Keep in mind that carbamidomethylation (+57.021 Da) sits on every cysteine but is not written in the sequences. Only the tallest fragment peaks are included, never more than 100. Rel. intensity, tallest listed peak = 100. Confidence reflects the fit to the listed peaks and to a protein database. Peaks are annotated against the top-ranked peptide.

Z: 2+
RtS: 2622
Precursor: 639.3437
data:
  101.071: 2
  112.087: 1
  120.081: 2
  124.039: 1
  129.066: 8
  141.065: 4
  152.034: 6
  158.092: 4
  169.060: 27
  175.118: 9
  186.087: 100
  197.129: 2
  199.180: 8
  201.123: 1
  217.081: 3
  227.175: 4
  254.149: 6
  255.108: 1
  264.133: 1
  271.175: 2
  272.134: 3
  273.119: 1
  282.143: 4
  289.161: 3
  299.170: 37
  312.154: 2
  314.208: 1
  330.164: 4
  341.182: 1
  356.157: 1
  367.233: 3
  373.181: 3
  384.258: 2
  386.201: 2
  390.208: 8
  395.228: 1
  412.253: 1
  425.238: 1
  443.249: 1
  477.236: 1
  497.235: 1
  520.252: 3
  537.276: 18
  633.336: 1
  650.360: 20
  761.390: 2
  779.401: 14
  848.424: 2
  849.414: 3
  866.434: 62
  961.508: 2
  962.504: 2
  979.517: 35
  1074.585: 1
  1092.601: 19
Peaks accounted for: 175.12: y1; 289.16: y2; 390.21: y3; 537.28: y4; 650.36: y5; 779.40: y6; 866.43: y7; 979.52: y8; 1092.60: y9; 186.09: b2; 299.17: b3; 412.25: b4; 272.13: y2-NH3; 373.18: y3-NH3; 520.25: y4-NH3; 633.34: y5-NH3; 761.39: y6-H2O; 848.42: y7-H2O; 849.41: y7-NH3; 961.51: y8-H2O; 1074.59: y9-H2O; 169.06: b2-NH3; 282.14: b3-NH3; 395.23: b4-NH3; 158.09: a2; 271.18: a3; 384.26: a4; 199.18: int. LL-CO; 201.12: int. LS; 217.08: int. SE; 227.18: int. LL; 312.15: int. LSE-H2O; 314.21: int. LLS; 330.16: int. LSE; 443.25: int. LLSE; 477.24: int. SELF; 101.07: imm Q; 112.09: imm R-NH3; 120.08: imm F; 962.50: y8-H2O iso1
Hits:
#1 GQLLSELFTNR - moderate
#2 GQLISELFTNR - very low
Mass alone cannot separate the I and L versions.
Precursor neutral mass: 1276.673 Da

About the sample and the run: The sample was obtained from Homo sapiens. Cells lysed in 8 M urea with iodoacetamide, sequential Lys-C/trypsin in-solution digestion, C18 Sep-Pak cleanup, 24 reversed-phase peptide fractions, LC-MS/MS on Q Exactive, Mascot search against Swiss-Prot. Sample conditions: run type: fraction series; strain: HCCLM3; material: cells; health: hepatocellular carcinoma; method: Q Exactive, data-dependent LC-MS/MS. How were the ions fragmented? By HCD.